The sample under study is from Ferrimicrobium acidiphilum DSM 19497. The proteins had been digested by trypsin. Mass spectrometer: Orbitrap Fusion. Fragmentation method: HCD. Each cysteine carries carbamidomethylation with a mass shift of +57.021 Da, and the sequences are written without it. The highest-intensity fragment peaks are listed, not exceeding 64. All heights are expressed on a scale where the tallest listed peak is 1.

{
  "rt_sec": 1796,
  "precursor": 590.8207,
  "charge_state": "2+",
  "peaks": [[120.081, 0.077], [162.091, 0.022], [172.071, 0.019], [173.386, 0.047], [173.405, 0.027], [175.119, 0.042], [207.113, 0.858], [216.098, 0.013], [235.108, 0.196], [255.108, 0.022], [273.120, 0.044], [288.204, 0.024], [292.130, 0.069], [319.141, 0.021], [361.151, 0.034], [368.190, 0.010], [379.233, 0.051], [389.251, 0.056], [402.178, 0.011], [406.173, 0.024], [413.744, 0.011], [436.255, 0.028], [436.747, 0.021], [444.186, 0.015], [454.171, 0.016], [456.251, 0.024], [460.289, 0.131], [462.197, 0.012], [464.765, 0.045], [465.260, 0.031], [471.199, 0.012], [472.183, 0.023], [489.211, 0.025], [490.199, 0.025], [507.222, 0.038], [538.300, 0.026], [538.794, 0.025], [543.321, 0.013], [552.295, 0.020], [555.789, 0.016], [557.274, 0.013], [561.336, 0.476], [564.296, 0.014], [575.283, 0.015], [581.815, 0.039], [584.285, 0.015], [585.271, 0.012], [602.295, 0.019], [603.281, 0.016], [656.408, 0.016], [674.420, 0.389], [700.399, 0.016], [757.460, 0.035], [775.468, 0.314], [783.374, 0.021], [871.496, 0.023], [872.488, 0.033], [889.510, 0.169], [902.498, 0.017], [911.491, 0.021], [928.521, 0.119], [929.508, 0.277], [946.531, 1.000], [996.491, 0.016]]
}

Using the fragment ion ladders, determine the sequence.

Precursor neutral mass is 1179.627 Da (m/z 590.8207, charge state 2+).

The y series goes from the C-terminus, and its starting value is water plus a proton (19.018):
y1 175.119: +156.101 = R
y2 288.204: +113.085 = L/I
y3 389.251: +101.047 = T
y4 460.289: +71.038 = A
y5 561.336: +101.047 = T
y6 674.420: +113.084 = L/I
y7 775.468: +101.048 = T
y8 889.510: +114.042 = N
y9 946.531: +57.021 = G
Spacing between the final y ion and MH+: 234.10 = tentatively A + Y, or F + S, or H + P, order unknown

We read the b series from the N-terminus, starting from a proton (1.007):
b2 235.108: +234.101 = tentatively A + Y, or F + S, or H + P, order unknown
b3 292.130: +57.022 = G
b4 406.173: +114.043 = N
b5 507.222: +101.049 = T

These singly charged ions give only part of the sequence: [gap 234.101]GNTLTATLR. Leu and Ile weigh the same, so both are written L.

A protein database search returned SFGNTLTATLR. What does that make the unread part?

Gap 234.101 -> SF (234.100)
Whole peptide: calculated 1179.625 Da, measured 1179.627.

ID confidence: secure
Annotation:
- 175.12: y1+
- 288.20: y2+
- 389.25: y3+
- 460.29: y4+
- 561.34: y5+
- 674.42: y6+
- 775.47: y7+
- 889.51: y8+
- 946.53: y9+
- 235.11: b2+
- 292.13: b3+
- 406.17: b4+
- 507.22: b5+
- 543.32: y5-H2O+
- 656.41: y6-H2O+
- 757.46: y7-H2O+
- 379.23: y7-H2O++
- 871.50: y8-H2O+
- 872.49: y8-NH3+
- 436.26: y8-H2O++
- 436.75: y8-NH3++
- 928.52: y9-H2O+
- 929.51: y9-NH3+
- 464.77: y9-H2O++
- 465.26: y9-NH3++
- 538.30: y10-H2O++
- 538.79: y10-NH3++
- 489.21: b5-H2O+
- 490.20: b5-NH3+
- 602.30: b6-H2O+
- 603.28: b6-NH3+
- 207.11: a2+
- 581.82: precursor-H2O++
- 172.07: int GN
- 216.10: int NT
- 255.11: int GNT-H2O
- 273.12: int GNT
- 319.14: int FGN
- 120.08: immonium F